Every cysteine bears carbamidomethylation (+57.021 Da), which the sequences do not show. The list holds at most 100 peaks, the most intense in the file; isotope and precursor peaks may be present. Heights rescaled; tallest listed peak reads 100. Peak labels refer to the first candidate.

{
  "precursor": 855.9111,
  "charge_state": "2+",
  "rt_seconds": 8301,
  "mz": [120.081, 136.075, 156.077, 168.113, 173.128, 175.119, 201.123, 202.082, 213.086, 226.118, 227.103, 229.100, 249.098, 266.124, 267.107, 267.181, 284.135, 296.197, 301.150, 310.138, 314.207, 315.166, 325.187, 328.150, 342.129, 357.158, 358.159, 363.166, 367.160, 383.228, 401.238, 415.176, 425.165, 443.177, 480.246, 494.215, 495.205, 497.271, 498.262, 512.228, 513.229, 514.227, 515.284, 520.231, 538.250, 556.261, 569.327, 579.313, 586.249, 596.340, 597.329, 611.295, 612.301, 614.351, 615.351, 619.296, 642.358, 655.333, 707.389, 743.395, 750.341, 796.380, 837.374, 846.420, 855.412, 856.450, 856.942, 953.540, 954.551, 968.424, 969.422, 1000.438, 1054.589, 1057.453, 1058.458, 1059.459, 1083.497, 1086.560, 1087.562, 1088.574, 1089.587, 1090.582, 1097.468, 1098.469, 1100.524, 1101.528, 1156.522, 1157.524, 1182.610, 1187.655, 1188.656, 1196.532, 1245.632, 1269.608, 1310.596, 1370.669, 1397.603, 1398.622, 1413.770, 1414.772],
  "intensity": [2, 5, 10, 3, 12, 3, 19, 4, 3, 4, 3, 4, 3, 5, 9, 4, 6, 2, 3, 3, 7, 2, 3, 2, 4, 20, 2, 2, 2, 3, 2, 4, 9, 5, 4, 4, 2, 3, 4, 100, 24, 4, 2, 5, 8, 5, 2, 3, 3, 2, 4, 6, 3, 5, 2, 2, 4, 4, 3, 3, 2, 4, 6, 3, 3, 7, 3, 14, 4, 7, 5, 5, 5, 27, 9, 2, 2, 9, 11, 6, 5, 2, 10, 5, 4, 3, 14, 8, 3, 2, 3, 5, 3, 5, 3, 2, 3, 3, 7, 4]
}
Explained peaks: 156.077 y1+ | 284.135 y2+ | 415.176 y3+ | 512.228 y4+ | 611.295 y5+ | 796.380 y7+ | 968.424 y9+ | 1097.468 y10+ | 1196.532 y11+ | 1310.596 y12+ | 1397.603 y13+ | 201.123 b2+ | 314.207 b3+ | 401.238 b4+ | 515.284 b5+ | 614.351 b6+ | 743.395 b7+ | 1100.524 b11+ | 266.124 y2-H2O+ | 267.107 y2-NH3+ | 494.215 y4-H2O+ | 495.205 y4-NH3+ | 296.197 b3-H2O+ | 383.228 b4-H2O+ | 497.271 b5-H2O+ | 498.262 b5-NH3+ | 596.340 b6-H2O+ | 597.329 b6-NH3+ | 1083.497 b11-NH3+ | 173.128 a2+ | 202.082 internal SN | 229.100 internal PM | 301.150 internal SNV | 315.166 internal LSN | 357.158 internal PMQ | 358.159 internal PMQ iso1 | 513.229 y4+ iso1 | 612.301 y5+ iso1 | 615.351 b6+ iso1 | 969.422 y9+ iso1 | 1098.469 y10+ iso1 | 1101.528 b11+ iso1
Suggested sequence: SLLSNVEGDNAVPMQH [confident]
Mods: none | Theoretical neutral mass: 1709.8043 Da | Precursor error: +2.0 ppm | Share of listed intensity explained: 54% | Protein match: Carbonic anhydrase 1 (CA1, P00915) | Protein positions: 229-244 | Species: Homo sapiens | Measured neutral mass: 1709.808 Da | Order not fixed by the main ion series: S1-L2, G8-D9, N10-A11

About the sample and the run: The origin of the sample is Homo sapiens. Sample details: strain: LoVo. Precursors were fragmented using HCD.